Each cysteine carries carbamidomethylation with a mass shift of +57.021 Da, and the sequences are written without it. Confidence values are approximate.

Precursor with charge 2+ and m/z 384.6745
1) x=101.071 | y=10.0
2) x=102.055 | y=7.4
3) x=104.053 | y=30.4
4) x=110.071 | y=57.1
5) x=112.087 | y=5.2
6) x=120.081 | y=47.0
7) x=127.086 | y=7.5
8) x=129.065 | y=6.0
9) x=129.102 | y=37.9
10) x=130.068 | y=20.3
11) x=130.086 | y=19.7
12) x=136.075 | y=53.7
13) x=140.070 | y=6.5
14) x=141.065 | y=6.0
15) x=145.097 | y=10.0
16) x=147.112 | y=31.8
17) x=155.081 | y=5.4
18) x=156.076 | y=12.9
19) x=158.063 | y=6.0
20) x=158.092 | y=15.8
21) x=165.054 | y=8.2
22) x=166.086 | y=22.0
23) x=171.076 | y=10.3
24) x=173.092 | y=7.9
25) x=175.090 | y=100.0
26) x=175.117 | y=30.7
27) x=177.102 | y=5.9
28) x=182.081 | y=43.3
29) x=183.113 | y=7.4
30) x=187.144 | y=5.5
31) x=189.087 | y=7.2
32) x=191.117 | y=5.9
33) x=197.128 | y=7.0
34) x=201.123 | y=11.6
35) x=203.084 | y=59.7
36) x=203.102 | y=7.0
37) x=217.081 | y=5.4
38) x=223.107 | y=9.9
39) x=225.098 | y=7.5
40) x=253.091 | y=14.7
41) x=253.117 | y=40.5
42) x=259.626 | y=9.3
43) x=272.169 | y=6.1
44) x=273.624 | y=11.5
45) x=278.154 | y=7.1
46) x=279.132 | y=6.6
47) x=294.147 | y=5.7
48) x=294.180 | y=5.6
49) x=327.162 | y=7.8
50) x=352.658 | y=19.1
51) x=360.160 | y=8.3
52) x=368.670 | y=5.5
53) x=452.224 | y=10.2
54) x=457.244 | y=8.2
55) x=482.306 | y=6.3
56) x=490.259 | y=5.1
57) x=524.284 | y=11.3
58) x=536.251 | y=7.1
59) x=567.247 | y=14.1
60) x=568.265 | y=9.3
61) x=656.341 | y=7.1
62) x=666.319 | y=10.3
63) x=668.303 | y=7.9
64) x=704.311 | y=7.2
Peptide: DHGVHGF
Confidence in the match: 60%
Runners-up: something else (prob. 40%)
Measured neutral mass: 767.334 Da
Assignments:
- 110.07: immonium H
- 120.08: immonium F
- 166.09: y1
- 253.09: b2
- 273.62: b5^2+
- 223.11: y2
- 360.16: y3
- 327.16: y6^2+
- 225.10: a2

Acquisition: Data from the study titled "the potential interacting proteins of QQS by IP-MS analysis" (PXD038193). The sample comes from Arabidopsis thaliana. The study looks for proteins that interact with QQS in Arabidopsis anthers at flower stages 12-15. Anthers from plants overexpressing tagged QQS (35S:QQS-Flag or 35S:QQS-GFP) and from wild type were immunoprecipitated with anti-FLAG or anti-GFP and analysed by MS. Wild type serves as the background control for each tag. Sample conditions: material: anthers; time: flower stage 12-15; genotype: QQS overexpression (35S:QQS-Flag); extract: anti-FLAG immunoprecipitation. Protein cleavage by trypsin. MS instrument: LTQ | fragmentation: HCD.